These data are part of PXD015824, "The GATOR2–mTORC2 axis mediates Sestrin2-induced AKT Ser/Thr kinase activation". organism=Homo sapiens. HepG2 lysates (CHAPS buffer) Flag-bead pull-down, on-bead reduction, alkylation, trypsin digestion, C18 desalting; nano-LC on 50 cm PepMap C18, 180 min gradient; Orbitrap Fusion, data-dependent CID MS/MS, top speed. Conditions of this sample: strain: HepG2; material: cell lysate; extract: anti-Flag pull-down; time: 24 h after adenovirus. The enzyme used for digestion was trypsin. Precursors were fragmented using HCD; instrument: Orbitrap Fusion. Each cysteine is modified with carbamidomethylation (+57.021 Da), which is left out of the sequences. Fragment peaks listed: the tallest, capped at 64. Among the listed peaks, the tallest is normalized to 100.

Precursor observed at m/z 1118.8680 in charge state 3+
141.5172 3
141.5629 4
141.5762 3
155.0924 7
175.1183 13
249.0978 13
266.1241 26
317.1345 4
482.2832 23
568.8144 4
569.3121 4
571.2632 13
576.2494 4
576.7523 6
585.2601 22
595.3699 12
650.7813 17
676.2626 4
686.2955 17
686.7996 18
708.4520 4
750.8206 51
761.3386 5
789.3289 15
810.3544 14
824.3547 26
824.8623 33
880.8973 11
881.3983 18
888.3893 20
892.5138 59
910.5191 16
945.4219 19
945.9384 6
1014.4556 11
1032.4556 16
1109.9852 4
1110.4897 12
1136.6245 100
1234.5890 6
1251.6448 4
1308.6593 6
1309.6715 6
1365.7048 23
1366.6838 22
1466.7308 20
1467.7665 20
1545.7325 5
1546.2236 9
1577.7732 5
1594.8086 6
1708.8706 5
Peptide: HQCSYLVGSHMAEFLQTGGDPEW[Oxidation]LLGLHR
Certainty: 0.85
Other candidates: -
Formula: C148H220N42O44S2; Matched intensity: 73%; Bond coverage: 20 of 28; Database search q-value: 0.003; From protein: Sestrin-2 (SESN2, P58004); Location: 123-151; Species: Homo sapiens; Neutral mass: 3353.582 Da; Residues the ladder does not order: H1-Q2, C3-L6, V7-G8, P21-E22, G26-H28
Peaks accounted for: y9 1136.6245, b13 2+ 750.8206, b14 2+ 13C 824.8623, b14 2+ 824.3547, b2 266.1241, y4 482.2832, y12 1365.7048, b10 2+ 585.2601, y13 1466.7308, b8 945.4219, b12 2+ 13C 686.7996, b15 2+ 13C 881.3983, b11 2+ 650.7813, b12 2+ 686.2955, y7 910.5191, b9 1032.4556, b6 789.3289, b2-NH3 249.0978, y1 175.1183, y5 595.3699, b15 2+ 880.8973, b9-H2O 1014.4556, y11 13C 1309.6715, y11 1308.6593, y14 1594.8086, b10-NH3 2+ 576.7523, a6 761.3386, y14-NH3 1577.7732, b20 2+ 1109.9852, y10 1251.6448, b10-H2O 2+ 576.2494, y9 2+ 13C 569.3121, y6 708.4520, y9 2+ 568.8144